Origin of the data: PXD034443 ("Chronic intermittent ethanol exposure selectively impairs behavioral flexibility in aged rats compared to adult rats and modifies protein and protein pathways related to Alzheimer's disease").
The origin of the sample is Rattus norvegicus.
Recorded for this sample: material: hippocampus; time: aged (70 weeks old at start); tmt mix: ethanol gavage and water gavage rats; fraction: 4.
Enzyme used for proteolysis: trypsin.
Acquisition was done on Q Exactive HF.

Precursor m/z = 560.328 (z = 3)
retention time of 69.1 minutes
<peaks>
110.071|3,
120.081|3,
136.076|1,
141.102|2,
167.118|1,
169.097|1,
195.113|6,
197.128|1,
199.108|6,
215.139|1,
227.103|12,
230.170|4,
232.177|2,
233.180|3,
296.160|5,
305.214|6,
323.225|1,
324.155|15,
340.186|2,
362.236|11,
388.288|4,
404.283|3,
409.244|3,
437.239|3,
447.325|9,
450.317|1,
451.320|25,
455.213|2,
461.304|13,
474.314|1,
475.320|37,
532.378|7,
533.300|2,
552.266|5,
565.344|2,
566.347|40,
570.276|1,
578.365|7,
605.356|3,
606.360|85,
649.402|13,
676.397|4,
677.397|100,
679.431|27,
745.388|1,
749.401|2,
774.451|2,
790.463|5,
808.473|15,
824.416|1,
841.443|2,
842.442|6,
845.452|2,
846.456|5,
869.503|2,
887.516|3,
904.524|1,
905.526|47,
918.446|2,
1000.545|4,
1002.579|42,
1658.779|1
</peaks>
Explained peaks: 451.320: y1 +K[TMTpro], 566.347: y2 +D, 679.431: y3 +I, 808.473: y4 +E, 905.526: y5 +P, 1002.579: y6 +P, 362.236: b1 +[TMTpro]-G, 475.320: b2 +I, 606.360: b3 +M, 677.397: b4 +A, 774.451: b5 +P, 1000.545: b7 +PE, 790.463: y4-H2O, 887.516: y5-H2O, 447.325: a2, 578.365: a3, 649.402: a4, 141.102: internal AP-CO, 167.118: internal PP-CO, 169.097: internal AP, 195.113: internal PP, 199.108: internal PE-CO, 227.103: internal PE, 324.155: internal PPE, 340.186: internal PEI, 437.239: internal PPEI, 455.213: internal PEID, 552.266: internal PPEID, 305.214: whole tag
Peptide matches: {"[TMTpro]-GIMAPPEIDK[TMTpro]": 0.99}
Mods: a TMTpro tag on the N-terminus and a TMTpro tag on K10
Chemical formula: C63[13C]14H129N13[15N]4O21S
Calculated monoisotopic mass: 1677.9621 Da
Backbone bonds with an ion: 9 of 9
Observed mass: 1677.962 Da